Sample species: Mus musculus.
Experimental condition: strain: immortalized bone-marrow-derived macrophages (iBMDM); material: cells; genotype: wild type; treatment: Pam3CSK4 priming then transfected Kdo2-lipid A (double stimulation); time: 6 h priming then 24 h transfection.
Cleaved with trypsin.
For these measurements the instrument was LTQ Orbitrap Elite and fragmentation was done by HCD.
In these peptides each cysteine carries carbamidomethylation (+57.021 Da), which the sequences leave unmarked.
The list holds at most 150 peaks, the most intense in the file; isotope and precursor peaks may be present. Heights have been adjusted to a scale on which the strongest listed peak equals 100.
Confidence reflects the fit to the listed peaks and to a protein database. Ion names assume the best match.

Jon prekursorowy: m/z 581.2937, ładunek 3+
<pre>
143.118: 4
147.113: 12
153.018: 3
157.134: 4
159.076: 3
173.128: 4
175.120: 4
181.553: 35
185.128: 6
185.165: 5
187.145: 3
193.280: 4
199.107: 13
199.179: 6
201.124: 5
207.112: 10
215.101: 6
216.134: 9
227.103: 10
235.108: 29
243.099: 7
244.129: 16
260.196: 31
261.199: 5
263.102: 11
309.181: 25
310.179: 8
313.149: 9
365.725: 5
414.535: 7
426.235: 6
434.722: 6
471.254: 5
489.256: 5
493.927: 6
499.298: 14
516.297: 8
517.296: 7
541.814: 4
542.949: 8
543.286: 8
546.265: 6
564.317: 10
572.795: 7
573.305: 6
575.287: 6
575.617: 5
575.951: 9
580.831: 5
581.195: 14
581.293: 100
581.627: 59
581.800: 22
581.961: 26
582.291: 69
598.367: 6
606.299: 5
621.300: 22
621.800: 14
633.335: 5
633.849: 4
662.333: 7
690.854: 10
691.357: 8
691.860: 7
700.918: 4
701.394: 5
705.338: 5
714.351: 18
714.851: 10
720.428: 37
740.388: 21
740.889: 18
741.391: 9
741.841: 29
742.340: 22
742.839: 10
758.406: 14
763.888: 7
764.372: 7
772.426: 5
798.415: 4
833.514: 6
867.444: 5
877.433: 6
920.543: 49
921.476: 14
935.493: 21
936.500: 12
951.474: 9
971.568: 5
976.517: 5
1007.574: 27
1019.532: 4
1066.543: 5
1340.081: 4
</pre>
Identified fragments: 147.113 = y1, 260.196 = y2, 309.181 = y5^2, 365.725 = y6^2, 633.335 = y10^2, 690.854 = y11^2, 740.388 = y12^2, 493.927 = y12^3, 542.949 = y13^3, 263.102 = b2, 741.841 = b12^2, 471.254 = y4-H2O, 235.108 = a2, 575.287 = precursor-H2O^3, 581.293 = precursor^3, 261.199 = y2 isotope, 543.286 = y13^3 isotope, 575.617 = precursor-H2O^3 isotope, 575.951 = precursor-H2O^3 2nd isotope, 581.627 = precursor^3 isotope, 581.961 = precursor^3 2nd isotope, 691.357 = y11^2 isotope, 691.860 = y11^2 2nd isotope, 740.889 = y12^2 isotope, 741.391 = y12^2 2nd isotope, 742.340 = b12^2 isotope, 742.839 = b12^2 2nd isotope
Plausible peptides:
1) DFVDKYDELKNDLK (confidence 0.99)
Mods: none | Calculated monoisotopic mass: 1740.8570 Da | Explained intensity: 41% | Bonds covered: 8 of 13 | Protein match: E3 ubiquitin-protein ligase RNF213 (Rnf213, E9Q555) | Organism: Mus musculus | Measured neutral mass: 1740.859 Da | Order not fixed by the main ion series: K5-E8, K10-D12